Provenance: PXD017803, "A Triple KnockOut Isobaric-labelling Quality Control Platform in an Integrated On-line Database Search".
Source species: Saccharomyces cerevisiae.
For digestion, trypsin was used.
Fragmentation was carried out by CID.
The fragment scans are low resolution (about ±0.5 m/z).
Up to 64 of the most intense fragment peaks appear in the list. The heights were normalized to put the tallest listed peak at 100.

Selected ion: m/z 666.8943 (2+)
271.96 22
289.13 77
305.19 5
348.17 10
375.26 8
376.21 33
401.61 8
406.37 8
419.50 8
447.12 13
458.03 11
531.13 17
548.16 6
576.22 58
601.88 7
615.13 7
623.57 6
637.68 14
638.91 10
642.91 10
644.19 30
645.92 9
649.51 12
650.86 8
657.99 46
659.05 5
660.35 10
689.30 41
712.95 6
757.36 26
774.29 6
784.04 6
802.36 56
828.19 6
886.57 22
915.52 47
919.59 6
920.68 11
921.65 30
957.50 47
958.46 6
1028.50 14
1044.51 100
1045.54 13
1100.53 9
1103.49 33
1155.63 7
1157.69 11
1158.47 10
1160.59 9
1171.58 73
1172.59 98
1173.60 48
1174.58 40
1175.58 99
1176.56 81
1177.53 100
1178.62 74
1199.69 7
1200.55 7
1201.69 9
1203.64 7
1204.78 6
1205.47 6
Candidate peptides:
1) (itraq8)-AAEILLENR (very high, 99%)
PTMs: an iTRAQ 8-plex tag on the N-terminus
Elemental formula: C51[13C]7H101N16[15N]O18
Precursor mass error: +1.9 ppm
Intensity explained: 41%
Bond coverage: 7 of 8
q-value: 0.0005
Species: Saccharomyces cerevisiae
Residues whose order the peaks leave open: N8-R9
Interpreted peaks:
271.96 22 y2-NH3
289.13 77 y2
305.19 5 none
348.17 10 a1
375.26 8 none
376.21 33 b1
401.61 8 none
406.37 8 none
419.50 8 none
447.12 13 b2
458.03 11 none
531.13 17 y4
548.16 6 a3
576.22 58 b3
601.88 7 none
615.13 7 none
623.57 6 none
637.68 14 none
638.91 10 none
642.91 10 none
644.19 30 y5
645.92 9 none
649.51 12 none
650.86 8 none
657.99 46 precursor-H2O^2
659.05 5 none
660.35 10 none
689.30 41 b4
712.95 6 none
757.36 26 y6
774.29 6 none
784.04 6 none
802.36 56 b5
828.19 6 none
886.57 22 y7
915.52 47 b6
919.59 6 none
920.68 11 none
921.65 30 none
957.50 47 y8
958.46 6 y8 iso1
1028.50 14 none
1044.51 100 b7
1045.54 13 b7 iso1
1100.53 9 none
1103.49 33 none
1155.63 7 none
1157.69 11 none
1158.47 10 none
1160.59 9 none
1171.58 73 none
1172.59 98 none
1173.60 48 none
1174.58 40 none
1175.58 99 none
1176.56 81 none
1177.53 100 none
1178.62 74 none
1199.69 7 none
1200.55 7 none
1201.69 9 none
1203.64 7 none
1204.78 6 none
1205.47 6 none